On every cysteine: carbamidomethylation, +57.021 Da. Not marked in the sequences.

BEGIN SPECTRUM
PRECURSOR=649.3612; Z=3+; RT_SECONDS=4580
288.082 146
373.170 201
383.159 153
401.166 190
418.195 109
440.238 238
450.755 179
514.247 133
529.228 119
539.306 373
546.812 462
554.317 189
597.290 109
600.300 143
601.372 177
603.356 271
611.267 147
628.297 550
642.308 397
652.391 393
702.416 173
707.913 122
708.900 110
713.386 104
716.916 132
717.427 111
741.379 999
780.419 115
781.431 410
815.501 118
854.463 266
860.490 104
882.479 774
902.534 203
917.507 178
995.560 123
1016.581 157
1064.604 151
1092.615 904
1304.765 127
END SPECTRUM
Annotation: internal N[Deamidated]GD at 288.082 | a4 at 373.170 | b4-H2O at 383.159 | b4 at 401.166 | y3 at 440.238 | b5 at 514.247 | y4 at 539.306 | y9²⁺ at 546.812 | y14³⁺ at 554.317 | y10²⁺ at 603.356 | b6 at 642.308 | y5 at 652.391 | y12-H2O²⁺ at 707.913 | a7 at 713.386 | y12²⁺ at 716.916 | b7 at 741.379 | y6 at 781.431 | b8 at 854.463 | y7 at 882.479 | y8 at 995.560 | b10 at 1064.604 | y9 at 1092.615 | y11 at 1304.765
First choice: IN[Deamidated]GDIQVLPITEIVHQR - highly likely, 95%
Modifications: deamidation on N2; Calculated mass: 1945.0633 Da; Precursor mass error: -0.8 ppm; Share of listed intensity explained: 72%; Bond coverage: 12 of 16; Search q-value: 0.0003; Precursor neutral mass: 1945.062 Da; Order not fixed by the main ion series: I1-G3, H15-R17

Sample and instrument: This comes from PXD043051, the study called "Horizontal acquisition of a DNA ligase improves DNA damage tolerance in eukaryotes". Sample organism: Adineta vaga. Sample details: material: whole animal soluble protein extract. Digestion enzyme: trypsin. Instrument of acquisition: timsTOF Pro.